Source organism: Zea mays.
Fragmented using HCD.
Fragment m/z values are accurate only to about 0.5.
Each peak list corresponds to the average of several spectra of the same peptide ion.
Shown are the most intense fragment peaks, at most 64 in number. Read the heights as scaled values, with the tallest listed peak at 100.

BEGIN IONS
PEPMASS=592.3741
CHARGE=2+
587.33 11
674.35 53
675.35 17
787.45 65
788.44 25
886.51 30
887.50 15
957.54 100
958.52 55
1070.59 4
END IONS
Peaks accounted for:
y5: 587.33
y6 +S: 674.35
y7 +L: 787.45
y8 +V: 886.51
y9 +A: 957.54
y10 +I: 1070.59
y6 M+1: 675.35
y7 M+1: 788.44
y8 M+1: 887.50
y9 M+1: 958.52
Peptide: LIAVLSEIVAR
ID confidence: 99%
Could also be: nothing close
Modified residues: none
Elemental formula: C54H98N14O15
Explained intensity: 100%
Bonds covered: 6 of 10
Residues the ladder does not order: E7-R11